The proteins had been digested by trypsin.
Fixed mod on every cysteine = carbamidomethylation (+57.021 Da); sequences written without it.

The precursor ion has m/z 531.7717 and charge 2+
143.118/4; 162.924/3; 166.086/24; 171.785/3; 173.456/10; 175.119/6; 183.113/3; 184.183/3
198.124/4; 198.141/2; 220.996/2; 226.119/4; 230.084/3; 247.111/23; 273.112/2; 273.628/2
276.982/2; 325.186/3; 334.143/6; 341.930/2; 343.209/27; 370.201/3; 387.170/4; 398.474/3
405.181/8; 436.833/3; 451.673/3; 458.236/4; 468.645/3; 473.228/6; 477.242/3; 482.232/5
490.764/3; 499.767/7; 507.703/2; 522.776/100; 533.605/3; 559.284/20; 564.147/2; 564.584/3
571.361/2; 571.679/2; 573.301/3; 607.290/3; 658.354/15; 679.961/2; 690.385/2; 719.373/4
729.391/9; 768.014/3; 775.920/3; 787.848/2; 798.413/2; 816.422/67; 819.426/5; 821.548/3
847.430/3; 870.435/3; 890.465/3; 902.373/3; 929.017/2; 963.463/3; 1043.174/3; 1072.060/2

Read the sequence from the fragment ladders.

Taking the precursor at m/z 531.7717 with its charge of 2+, we get a neutral mass of 1061.529 Da.

We read the y series from the C-terminus, starting from water plus a proton (19.018):
y1 175.119: +156.101 = R
y3 343.209: +168.090 = a gap consistent with A + P
y4 458.236: +115.027 = D
y5 559.284: +101.048 = T
y6 658.354: +99.070 = V
y7 729.391: +71.037 = A
y8 816.422: +87.031 = S
y9 963.463: +147.041 = M(+15.99)
The gap from the last y ion to the whole peptide (MH+) is 99.07, which corresponds to V

The b-ion series, read from the N-terminus, with a start of 1.007 (one proton):
b2 247.111: +246.104 = a gap consistent with M(+15.99) + V
b3 334.143: +87.032 = S
b4 405.181: +71.038 = A

So far the sequence reads VM(ox)SAVTD(168.090 Da)R, with masses in place of the unread parts.

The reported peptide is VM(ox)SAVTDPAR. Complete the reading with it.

168.090 Da is PA, whose residues add up to 168.090.
Peptide mass: 1061.518 Da (calculated).

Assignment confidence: good
Explained peaks:
816.422 y8
343.209 y3
247.111 b2
559.284 y5
658.354 y6
729.391 y7
405.181 b4
499.767 parent-CH4SO(2+)
334.143 b3
175.119 y1
473.228 y9-H2O(2+)
482.232 y9(2+)
387.170 b4-H2O
458.236 y4
183.113 b2-CH4SO
963.463 y9
798.413 y8-H2O